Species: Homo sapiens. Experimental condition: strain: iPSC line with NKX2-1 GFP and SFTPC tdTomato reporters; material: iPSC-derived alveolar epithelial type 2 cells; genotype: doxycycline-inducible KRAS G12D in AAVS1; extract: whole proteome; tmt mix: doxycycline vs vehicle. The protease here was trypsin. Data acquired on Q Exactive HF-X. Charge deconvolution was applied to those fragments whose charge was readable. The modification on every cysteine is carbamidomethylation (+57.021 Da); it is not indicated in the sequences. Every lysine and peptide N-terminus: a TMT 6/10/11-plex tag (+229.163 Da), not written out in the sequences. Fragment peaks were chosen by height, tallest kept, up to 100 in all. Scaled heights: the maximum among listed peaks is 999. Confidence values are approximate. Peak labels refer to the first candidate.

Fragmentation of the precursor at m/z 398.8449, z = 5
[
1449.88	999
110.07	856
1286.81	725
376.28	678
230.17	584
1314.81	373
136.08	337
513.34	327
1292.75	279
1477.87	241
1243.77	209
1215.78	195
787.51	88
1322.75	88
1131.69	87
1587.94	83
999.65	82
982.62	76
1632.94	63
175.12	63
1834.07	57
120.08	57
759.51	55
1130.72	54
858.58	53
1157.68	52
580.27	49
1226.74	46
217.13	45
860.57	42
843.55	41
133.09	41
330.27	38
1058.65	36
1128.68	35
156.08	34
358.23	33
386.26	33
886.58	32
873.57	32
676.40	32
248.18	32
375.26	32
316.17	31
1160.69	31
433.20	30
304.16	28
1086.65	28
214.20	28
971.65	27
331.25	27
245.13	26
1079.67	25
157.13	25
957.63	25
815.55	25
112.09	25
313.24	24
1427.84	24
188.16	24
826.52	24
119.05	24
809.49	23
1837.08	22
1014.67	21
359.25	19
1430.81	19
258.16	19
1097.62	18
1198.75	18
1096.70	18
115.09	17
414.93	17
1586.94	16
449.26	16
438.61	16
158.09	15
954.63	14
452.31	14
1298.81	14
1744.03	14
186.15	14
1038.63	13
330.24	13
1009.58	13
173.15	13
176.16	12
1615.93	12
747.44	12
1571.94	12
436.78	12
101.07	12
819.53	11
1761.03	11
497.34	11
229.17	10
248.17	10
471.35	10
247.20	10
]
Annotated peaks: 101.07 is Q immonium, 110.07 is H immonium, 112.09 is R-17 immonium, 120.08 is F immonium, 136.08 is Y immonium, 217.13 is int PF-28, 230.17 is intact tag, 245.13 is int PF, 316.17 is int PFA, 330.24 is a1, 358.23 is b1, 359.25 is y1-17, 376.28 is y1, 513.34 is y2, 676.40 is y3, 747.44 is y4, 815.55 is a3, 826.52 is b3-17, 843.55 is b3, 971.65 is a4, 982.62 is b4-17, 999.65 is b4, 1079.67 is b5-17, 1096.70 is b5, 1215.78 is a6, 1226.74 is b6-17, 1243.77 is b6, 1286.81 is a7, 1314.81 is b7, 1449.88 is a8, 1477.87 is b8
Putative IDs: {"QQKRPFAYHK": "99%"}
Molecular formula: C84[13C]12H151N22[15N]3O20; Theoretical neutral mass: 1989.1881 Da; Precursor mass error: +0.0 ppm; Cleavages seen: 8 of 9; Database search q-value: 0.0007; Observed mass: 1989.188 Da